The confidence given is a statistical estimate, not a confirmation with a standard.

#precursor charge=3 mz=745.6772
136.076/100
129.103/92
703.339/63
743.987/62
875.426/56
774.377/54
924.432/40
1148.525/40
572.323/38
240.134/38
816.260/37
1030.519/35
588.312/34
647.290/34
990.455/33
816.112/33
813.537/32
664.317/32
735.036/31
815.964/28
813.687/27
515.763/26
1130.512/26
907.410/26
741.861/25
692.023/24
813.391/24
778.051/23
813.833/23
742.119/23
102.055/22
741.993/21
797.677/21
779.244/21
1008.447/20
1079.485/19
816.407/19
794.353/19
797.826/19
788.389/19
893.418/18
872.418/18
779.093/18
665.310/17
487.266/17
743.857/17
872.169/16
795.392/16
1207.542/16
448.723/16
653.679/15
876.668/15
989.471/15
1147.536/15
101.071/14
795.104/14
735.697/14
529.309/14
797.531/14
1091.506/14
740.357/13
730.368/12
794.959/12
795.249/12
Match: QHGNIGGPYYGTN(deam)TADTGTGPR, probability 85%; else another sequence or form, probability 15%
Chemical formula: C94H139N29O35 | Backbone bonds with an ion: 10 of 21 | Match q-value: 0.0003
Interpreted peaks:
* 101.071 = a1
* 136.076 = imm Y
* 487.266 = y5
* 588.312 = y6
* 647.290 = b7-NH3
* 664.317 = b7
* 703.339 = y7
* 774.377 = y8
* 875.426 = y9
* 907.410 = b9-NH3
* 924.432 = b9
* 990.455 = y10
* 1091.506 = y11
* 1130.512 = y12-H2O
* 1148.525 = y12

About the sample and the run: Sample details: material: tempeh; extract: SDS lysate, S-Trap tryptic peptides. The protease used was trypsin. The peptide ions were fragmented by HCD; the mass spectrometer was Orbitrap Exploris 480.